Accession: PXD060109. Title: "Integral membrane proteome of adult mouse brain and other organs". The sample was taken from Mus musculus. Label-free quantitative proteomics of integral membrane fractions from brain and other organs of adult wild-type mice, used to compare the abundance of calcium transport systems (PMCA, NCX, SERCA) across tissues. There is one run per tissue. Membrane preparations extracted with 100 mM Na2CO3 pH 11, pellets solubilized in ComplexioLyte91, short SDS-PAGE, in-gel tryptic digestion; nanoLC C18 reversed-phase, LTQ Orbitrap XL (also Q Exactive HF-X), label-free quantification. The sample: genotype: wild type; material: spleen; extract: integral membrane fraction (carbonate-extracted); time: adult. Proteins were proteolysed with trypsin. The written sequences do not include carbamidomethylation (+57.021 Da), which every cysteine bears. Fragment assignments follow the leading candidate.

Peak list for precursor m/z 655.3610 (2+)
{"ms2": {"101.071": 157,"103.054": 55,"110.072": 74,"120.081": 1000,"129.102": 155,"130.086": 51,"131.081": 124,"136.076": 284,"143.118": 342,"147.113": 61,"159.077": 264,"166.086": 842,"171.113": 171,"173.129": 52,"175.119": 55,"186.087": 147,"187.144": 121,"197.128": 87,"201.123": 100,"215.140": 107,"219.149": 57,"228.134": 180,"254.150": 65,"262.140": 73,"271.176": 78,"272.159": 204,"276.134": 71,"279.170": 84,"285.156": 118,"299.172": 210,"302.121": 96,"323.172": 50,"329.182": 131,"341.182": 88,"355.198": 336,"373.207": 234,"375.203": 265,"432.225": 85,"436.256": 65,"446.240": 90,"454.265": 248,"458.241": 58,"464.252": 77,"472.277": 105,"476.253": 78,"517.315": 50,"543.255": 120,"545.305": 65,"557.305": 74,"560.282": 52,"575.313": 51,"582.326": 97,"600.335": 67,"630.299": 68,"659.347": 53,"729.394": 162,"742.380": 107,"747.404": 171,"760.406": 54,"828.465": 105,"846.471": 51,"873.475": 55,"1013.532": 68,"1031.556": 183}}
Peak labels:
| m/z | ion |
|---|---|
| 166.086 | y1 +F |
| 279.170 | y2 +I |
| 464.252 | y4 +QG |
| 159.077 | b2 +SA |
| 272.159 | b3 +L |
| 373.207 | b4 +T |
| 472.277 | b5 +V |
| 600.335 | b6 +Q |
| 747.404 | b7 +F |
| 846.471 | b8 +V |
| 1031.556 | b10 +QG |
| 446.240 | y4-H2O |
| 254.150 | b3-H2O |
| 355.198 | b4-H2O |
| 454.265 | b5-H2O |
| 582.326 | b6-H2O |
| 729.394 | b7-H2O |
| 828.465 | b8-H2O |
| 131.081 | a2 |
| 143.118 | internal GI-CO |
| 171.113 | internal GI |
| 173.129 | internal TV-CO |
| 186.087 | internal QG |
| 187.144 | internal LT-CO |
| 197.128 | internal LT-H2O |
| 201.123 | internal TV |
| 215.140 | internal LT |
| 228.134 | internal VQ |
| 276.134 | internal QF |
| 285.156 | internal VQG |
| 299.172 | internal QGI |
| 329.182 | internal TVQ |
| 375.203 | internal VQF |
| 432.225 | internal FVQG |
| 476.253 | internal TVQF |
| 101.071 | imm(Q) |
| 120.081 | imm(F) |
Candidate: SALTVQFVQGIF (prob. 99%)
Mods: none | Calculated monoisotopic mass: 1308.7078 Da | Precursor error: -0.3 ppm | Share of listed intensity explained: 77% | Backbone bonds with an ion: 9 of 11 | Measured neutral mass: 1308.707 Da | Specificity: one end was not made by the enzyme | Order not shown by the fragments: S1-A2, Q9-G10